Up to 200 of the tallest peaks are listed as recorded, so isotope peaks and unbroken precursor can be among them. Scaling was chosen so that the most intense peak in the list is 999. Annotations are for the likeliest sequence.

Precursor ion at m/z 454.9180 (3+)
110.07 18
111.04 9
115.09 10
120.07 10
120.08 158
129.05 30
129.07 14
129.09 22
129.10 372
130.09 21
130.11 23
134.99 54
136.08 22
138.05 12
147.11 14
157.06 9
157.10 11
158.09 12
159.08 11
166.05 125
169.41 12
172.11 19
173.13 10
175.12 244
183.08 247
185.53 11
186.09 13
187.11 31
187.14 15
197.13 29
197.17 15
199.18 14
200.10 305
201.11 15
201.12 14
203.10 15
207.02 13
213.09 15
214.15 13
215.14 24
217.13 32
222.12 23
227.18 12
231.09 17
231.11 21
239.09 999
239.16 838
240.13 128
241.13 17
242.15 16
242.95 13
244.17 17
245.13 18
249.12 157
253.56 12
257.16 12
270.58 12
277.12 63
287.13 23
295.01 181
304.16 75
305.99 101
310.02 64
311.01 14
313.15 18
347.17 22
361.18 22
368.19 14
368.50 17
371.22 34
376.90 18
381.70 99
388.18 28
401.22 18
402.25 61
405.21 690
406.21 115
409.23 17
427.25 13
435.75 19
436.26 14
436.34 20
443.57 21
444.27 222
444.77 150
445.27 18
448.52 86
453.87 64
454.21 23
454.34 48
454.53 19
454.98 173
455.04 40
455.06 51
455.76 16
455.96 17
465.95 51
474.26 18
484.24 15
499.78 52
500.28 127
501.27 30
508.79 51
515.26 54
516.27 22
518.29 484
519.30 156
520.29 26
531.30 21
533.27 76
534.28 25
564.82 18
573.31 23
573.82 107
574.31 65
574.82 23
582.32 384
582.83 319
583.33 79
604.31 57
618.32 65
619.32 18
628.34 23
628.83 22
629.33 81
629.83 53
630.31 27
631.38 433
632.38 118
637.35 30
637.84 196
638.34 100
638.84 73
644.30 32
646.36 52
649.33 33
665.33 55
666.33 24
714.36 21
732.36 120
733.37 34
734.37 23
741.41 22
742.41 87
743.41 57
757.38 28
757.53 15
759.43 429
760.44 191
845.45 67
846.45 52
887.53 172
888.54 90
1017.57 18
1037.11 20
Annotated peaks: y3 (405.21), y4 (518.29), y5 (631.38), y6 (759.43), y9²⁺ (582.32), y9²⁺ iso1 (582.83), b2 (200.10), b2-NH3 (183.08), y1 (175.12), y7²⁺ (444.27), y10-NH3²⁺ (637.84), y6 iso1 (760.44), y7 (887.53), F immonium (120.08), int(FE-CO) (249.12), y4 iso1 (519.30), y7²⁺ iso1 (444.77), y4-H2O (500.28), b6 (732.36), y5 iso1 (632.38), y3 iso1 (406.21), y9-NH3²⁺ (573.82), y10-NH3²⁺ iso1 (638.34), y7 iso1 (888.54), y6-NH3 (742.41), y9²⁺ iso2 (583.33), int(QFEK) (533.27), y2 (304.16), y10-NH3²⁺ iso2 (638.84), b7 (845.45), y9-NH3²⁺ iso1 (574.31), int(FE) (277.12), b5 (604.31), y6-NH3 iso1 (743.41), b7 iso1 (846.45), y10²⁺ (646.36), y8-H2O²⁺ (499.78), y8²⁺ (508.79), y6-H2O²⁺ (371.22), b6 iso1 (733.37), y10-H2O²⁺ (637.35), int(LT-H2O) (197.13), y3-NH3 (388.18), int(QFEK) iso1 (534.28), int(LT) (215.14), y2-NH3 (287.13), y9-NH3²⁺ iso2 (574.82), b6 iso2 (734.37), y9-H2O²⁺ (573.31), b3 (347.17), y7-NH3²⁺ (435.75), a2 (172.11), y7²⁺ iso2 (445.27), int(QL) (242.15), int(LT-CO) (187.14), b2 iso1 (201.11), y7-NH3²⁺ iso1 (436.26), int(LL-CO) (199.18), int(LL) (227.18), y1-NH3 (158.09), int(KQ) (257.16)
Best candidate: AQFEKQLLTER
Confidence in the match: 99%
Alternative assignments: none found
Theoretical neutral mass: 1361.7303 Da
Share of listed intensity explained: 58%
Protein: Rho-associated protein kinase 2 (ROCK2, O75116)
Location: 1018-1028
Protein's organism: Homo sapiens
Measured neutral mass: 1361.732 Da

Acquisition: This sample is of Homo sapiens origin. Protein cleavage by trypsin. Dissociation method: HCD.